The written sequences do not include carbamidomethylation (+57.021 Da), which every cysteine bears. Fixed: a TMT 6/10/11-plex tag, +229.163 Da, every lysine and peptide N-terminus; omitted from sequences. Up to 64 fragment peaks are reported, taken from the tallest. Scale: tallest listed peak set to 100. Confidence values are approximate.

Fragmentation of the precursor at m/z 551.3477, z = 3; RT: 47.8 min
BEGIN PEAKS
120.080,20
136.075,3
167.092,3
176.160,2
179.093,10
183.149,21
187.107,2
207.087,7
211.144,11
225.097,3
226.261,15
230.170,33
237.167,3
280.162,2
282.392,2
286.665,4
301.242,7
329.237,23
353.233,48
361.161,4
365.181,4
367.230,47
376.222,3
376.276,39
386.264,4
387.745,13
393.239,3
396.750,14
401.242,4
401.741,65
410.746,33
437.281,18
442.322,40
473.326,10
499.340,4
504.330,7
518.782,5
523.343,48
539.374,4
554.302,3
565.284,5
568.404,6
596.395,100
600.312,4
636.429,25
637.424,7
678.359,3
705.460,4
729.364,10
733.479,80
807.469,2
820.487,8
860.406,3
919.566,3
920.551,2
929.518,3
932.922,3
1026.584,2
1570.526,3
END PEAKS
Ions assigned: 120.080 Imm-F | 183.149 internal-LP-CO | 187.107 internal-SV | 207.087 internal-HS-H2O | 211.144 internal-LP | 225.097 internal-HS | 230.170 intact tag | 301.242 a1+ | 329.237 b1+ | 367.230 b5++ | 376.276 y1+ | 401.741 b6-H2O++ | 410.746 b6++ | 442.322 b2+ | 523.343 y2+ | 539.374 b3+ | 568.404 a4+ | 596.395 b4+ | 636.429 y3+ | 733.479 y4+ | 820.487 b6+
Sequence: VLPGHSVPLFK, 0.99
Mods: only the fixed ones; Theoretical neutral mass: 1651.0227 Da; Precursor mass error: -0.9 ppm; Bond coverage: 10 of 10; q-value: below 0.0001; Protein's organism: Homo sapiens; Neutral mass: 1651.021 Da

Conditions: Sample organism: Homo sapiens. The sample: strain: SaOS-2; material: osteosarcoma cells; tmt mix: MST4 overexpression and empty vector control, three replicates each. Cleavage enzyme: trypsin. Acquisition: HCD on Orbitrap Fusion.